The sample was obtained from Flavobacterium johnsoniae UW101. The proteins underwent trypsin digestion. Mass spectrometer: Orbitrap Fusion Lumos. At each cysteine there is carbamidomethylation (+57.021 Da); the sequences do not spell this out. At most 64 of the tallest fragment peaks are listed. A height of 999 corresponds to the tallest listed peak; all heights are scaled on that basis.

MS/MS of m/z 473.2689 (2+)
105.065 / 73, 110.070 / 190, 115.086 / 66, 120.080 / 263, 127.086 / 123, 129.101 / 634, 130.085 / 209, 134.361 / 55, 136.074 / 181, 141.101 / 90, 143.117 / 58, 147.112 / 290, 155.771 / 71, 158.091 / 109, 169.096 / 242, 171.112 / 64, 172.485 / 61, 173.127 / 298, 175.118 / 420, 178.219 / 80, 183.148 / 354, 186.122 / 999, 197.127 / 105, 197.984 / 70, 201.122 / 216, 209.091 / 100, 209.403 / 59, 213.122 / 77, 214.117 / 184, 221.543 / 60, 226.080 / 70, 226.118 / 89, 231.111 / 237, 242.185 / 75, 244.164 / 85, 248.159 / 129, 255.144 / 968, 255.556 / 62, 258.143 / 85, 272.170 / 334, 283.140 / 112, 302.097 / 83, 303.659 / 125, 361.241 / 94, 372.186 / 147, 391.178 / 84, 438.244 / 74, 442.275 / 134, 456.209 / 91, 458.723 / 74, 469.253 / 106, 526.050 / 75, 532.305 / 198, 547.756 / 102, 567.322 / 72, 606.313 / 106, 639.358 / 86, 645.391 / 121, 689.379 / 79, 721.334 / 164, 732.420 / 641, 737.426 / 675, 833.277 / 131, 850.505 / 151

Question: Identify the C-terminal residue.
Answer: Lysine (K)

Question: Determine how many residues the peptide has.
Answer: The peptide has 9 residues.

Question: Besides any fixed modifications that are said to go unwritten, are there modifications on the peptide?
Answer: Nope.

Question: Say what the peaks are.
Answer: y1 147.11, y2 248.16, y3 361.24, y5 532.31, y6 645.39, y7 732.42, b2 214.12, y1-H2O 129.10, y1-NH3 130.09, y5-NH3 2+ 258.14, b3-H2O 283.14, a2 186.12, int(SLGN) 372.19

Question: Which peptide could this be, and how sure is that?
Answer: NVSLGNITK [0.99]

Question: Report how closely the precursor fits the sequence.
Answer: Since the calculated m/z is 473.2718, the error works out to -6.2 ppm.

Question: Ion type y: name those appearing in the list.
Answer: y1, y2, y3, y5, y6 and y7.

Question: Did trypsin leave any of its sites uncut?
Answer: It has none.

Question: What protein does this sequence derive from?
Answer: Glutamine cyclotransferase (Fjoh_1483, A5FJV3), residues 73 to 81.